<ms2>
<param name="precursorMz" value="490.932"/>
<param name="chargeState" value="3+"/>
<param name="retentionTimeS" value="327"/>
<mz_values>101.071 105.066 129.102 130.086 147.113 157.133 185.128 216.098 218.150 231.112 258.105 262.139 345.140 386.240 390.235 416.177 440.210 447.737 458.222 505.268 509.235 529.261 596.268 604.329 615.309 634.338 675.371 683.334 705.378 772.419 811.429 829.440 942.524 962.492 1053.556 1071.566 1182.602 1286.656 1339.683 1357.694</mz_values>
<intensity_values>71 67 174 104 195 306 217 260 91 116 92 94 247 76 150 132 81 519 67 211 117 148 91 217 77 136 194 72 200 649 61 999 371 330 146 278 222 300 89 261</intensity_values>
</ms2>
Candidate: IASQELGPAVDKDK
Match probability: 99%
Share of listed intensity explained: 72%
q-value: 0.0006
Neutral mass: 1469.774 Da
Residues the ladder does not order: S3-Q4, V10-D11
Ions assigned:
101.071,imm(Q)
129.102,y1-H2O
130.086,y1-NH3
147.113,y1
157.133,a2
185.128,b2
216.098,int. SQ
262.139,y2
345.140,int. SQE
390.235,y3
416.177,int. ASQE
458.222,int. SQEL
529.261,b5
604.329,y5
675.371,y6
772.419,y7
811.429,y8-H2O
829.440,y8
942.524,y9
1053.556,y10-H2O
1071.566,y10
1182.602,y11-NH3
1286.656,y12
1339.683,y13-H2O
1357.694,y13

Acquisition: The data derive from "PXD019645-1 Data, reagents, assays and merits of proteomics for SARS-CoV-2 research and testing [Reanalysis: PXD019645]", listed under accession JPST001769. The data also served to build spectral libraries for DIA and PRM assays of SARS-CoV-2 proteins. Protein digestion was performed with trypsin. The peptides were measured on Orbitrap Fusion Lumos.